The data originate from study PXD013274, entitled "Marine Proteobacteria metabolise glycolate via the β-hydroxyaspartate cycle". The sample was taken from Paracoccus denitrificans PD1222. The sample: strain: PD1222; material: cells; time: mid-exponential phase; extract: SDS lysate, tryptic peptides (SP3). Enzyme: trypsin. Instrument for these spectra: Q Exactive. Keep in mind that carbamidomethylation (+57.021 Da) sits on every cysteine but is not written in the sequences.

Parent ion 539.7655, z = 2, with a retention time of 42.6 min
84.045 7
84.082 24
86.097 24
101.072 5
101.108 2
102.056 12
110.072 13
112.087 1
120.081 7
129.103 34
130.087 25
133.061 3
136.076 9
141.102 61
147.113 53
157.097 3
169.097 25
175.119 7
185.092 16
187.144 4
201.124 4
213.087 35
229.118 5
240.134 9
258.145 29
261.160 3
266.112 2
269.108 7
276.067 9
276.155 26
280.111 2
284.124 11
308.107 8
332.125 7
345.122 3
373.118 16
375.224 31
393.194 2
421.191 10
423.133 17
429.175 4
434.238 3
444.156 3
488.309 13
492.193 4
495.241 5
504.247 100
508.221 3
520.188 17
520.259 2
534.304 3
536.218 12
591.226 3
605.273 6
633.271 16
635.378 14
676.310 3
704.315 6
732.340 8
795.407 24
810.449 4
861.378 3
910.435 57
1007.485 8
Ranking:
1) APDCFIVEK, very strong
PTMs: only the fixed ones; Formula: C48H75N11O15S; Precursor error: -0.0 ppm; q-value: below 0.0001
Annotated peaks: {"y1": 147.113, "y2": 276.155, "y3": 375.224, "y4": 488.309, "y5": 635.378, "y6": 795.407, "y7": 910.435, "y8": 1007.485, "y8^2": 504.247, "b2": 169.097, "b3": 284.124, "b4": 444.156, "b5": 591.226, "b6": 704.315, "y1-18": 129.103, "y1-17": 130.087, "y2-18": 258.145, "y8-18^2": 495.241, "b3-18": 266.112, "a2": 141.102, "a6": 676.310, "internal PD-28": 185.092, "internal VE-28": 201.124, "internal PD": 213.087, "internal VE": 229.118, "internal FI": 261.160, "internal DC": 276.067, "internal CF-28": 280.111, "internal CF": 308.107, "internal PDC": 373.118, "internal CFI": 421.191, "internal DCF": 423.133, "internal PDCF": 520.188, "internal CFIV": 520.259, "internal DCFI": 536.218, "internal PDCFI": 633.271, "internal PDCFIV": 732.340, "imm E-18": 84.045, "imm K-17": 84.082, "imm L/I": 86.097, "imm K": 101.108, "imm E": 102.056, "imm F": 120.081}